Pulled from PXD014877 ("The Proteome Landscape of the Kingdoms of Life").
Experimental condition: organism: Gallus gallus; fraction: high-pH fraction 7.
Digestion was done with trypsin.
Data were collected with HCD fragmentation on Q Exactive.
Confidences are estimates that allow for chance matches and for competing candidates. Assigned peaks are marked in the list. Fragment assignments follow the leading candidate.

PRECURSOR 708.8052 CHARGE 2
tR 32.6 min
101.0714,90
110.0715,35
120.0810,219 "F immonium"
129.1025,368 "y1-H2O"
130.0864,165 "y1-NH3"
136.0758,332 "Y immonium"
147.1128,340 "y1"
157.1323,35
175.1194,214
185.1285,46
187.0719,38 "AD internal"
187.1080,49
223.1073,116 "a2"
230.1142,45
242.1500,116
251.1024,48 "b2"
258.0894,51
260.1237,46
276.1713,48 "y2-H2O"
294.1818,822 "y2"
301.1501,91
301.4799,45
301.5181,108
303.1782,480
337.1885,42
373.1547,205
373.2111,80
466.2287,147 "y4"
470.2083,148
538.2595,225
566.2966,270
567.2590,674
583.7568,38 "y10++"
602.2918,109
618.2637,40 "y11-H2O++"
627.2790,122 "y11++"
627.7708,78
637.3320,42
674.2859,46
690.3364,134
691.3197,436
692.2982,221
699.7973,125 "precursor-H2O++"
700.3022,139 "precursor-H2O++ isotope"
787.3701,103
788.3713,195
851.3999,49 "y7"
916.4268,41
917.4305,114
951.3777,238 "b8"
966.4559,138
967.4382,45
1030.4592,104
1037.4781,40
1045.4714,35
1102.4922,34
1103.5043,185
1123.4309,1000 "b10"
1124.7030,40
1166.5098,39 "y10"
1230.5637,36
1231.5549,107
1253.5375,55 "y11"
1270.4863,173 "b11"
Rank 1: YSEADRNDGDFK
Certainty: 0.99
Mass error: +0.4 ppm | Cleavages seen: 6 of 11 | From protein: MAX gene-associated protein (MGA, A0A8V0ZDP0) | Residues: 430-441 | Observed mass: 1415.596 Da